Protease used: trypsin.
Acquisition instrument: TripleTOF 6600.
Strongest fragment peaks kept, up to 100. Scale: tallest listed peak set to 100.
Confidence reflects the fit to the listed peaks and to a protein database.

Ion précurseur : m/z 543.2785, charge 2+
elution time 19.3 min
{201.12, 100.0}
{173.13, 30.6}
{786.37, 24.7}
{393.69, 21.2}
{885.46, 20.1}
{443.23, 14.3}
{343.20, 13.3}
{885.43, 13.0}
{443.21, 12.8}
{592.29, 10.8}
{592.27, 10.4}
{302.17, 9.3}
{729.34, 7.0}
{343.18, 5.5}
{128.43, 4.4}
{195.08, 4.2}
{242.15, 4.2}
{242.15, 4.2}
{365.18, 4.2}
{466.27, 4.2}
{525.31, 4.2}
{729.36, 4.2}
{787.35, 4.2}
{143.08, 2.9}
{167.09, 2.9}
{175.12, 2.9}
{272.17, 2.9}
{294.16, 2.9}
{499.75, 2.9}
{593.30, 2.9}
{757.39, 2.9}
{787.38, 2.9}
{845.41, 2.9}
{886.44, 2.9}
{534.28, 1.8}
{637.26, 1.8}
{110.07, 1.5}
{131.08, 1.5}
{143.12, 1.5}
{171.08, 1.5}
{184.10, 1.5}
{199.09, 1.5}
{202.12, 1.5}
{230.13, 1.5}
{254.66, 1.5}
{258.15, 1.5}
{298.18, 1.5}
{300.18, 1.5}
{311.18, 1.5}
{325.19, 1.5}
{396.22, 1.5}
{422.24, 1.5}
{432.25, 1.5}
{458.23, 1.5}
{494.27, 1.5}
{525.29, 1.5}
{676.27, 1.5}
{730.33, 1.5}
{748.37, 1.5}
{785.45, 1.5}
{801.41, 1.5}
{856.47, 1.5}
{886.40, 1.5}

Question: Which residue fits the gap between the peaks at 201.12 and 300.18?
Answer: Observed 99.06, residue mass 99.07, matched to valine (V).

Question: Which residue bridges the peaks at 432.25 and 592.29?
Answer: The spacing comes out at 160.04. That corresponds to cysteine (C) with carbamidomethylation, residue mass 160.03.

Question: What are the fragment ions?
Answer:
- y1 +R, 175.12
- y4 +LSG, 432.25
- y5 +C[Carbamidomethyl], 592.29
- y6 +H, 729.34
- y6 2+, 365.18
- y7 +G, 786.37
- y7 2+, 393.69
- y8 +V, 885.43
- y8 2+, 443.23
- y9 2+ +I, 499.75
- b2 +SI, 201.12
- b3 +V, 300.18
- b5 +GH, 494.27
- a2, 173.13
- a5, 466.27
- precursor-H2O 2+, 534.28
- GH-CO internal, 167.09
- GH internal, 195.08
- VGH internal, 294.16
- immonium H, 110.07
- b2 iso1, 202.12
- y6 iso1, 730.33
- y7 iso1, 787.38
- y8 iso1, 886.44

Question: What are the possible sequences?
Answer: SIVGHC[Carbamidomethyl]LSGR
Chance of being right: 0.99

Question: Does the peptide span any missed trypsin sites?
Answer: No.

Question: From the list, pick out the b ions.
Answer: b2, b3 and b5.

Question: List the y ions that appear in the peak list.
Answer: y1, y4, y5, y6, y7, y8 and y9.